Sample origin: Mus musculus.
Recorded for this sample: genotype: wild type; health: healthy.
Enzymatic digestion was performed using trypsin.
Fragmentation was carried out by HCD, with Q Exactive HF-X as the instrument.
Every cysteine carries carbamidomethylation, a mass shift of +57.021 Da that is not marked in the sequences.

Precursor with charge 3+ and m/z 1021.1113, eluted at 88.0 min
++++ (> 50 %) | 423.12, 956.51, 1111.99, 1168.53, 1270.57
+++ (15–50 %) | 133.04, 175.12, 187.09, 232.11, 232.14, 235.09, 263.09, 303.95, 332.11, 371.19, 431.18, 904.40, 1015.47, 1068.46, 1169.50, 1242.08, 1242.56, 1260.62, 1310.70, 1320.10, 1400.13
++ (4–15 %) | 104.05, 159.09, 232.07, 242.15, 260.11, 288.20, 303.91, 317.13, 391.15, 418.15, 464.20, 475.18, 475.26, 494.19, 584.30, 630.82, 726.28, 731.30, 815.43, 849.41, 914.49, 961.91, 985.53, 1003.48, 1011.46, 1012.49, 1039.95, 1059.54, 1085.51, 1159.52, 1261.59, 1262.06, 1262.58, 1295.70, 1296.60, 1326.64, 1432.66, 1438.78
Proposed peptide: MMCVGFLSGGVDSCQGDSGGPLSSAEKDGR
Confidence: 0.99
Modified residues: only the fixed ones
Elemental formula: C122H197N37O47S4
Calculated mass: 3060.3045 Da
Error: +2.5 ppm
Protein match: Suppressor of tumorigenicity 14 protein homolog (St14, P56677)
Taxon: Mus musculus
Order not fixed by the main ion series: S13-Q15, G16-D17, S18-G20, P21-L22, S23-E26, K27-D28
Fragment ions: 175.12 = y1 +R, 232.14 = y2 +G, 475.26 = y4 +KD, 849.41 = y8, 1059.54 = y10 +PL, 1260.62 = y13 +SGG, 630.82 = y13^2+, 1432.66 = y15 +GD, 904.40 = y18^2+ +SCQ, 961.91 = y19^2+ +D, 1011.46 = y20^2+ +V, 1039.95 = y21^2+ +G, 1068.46 = y22^2+ +G, 1111.99 = y23^2+ +S, 1168.53 = y24^2+ +L, 1242.08 = y25^2+ +F, 1270.57 = y26^2+ +G, 1320.10 = y27^2+ +V, 1400.13 = y28^2+ +C, 263.09 = b2 +MM, 423.12 = b3 +C, 726.28 = b6 +VGF, 1159.52 = y24-H2O^2+, 1262.06 = y26-NH3^2+, 235.09 = a2, 232.11 = internal CV-CO, 260.11 = internal CV, 317.13 = internal CVG, 464.20 = internal CVGF, 104.05 = imm. M, 133.04 = imm. C(cam)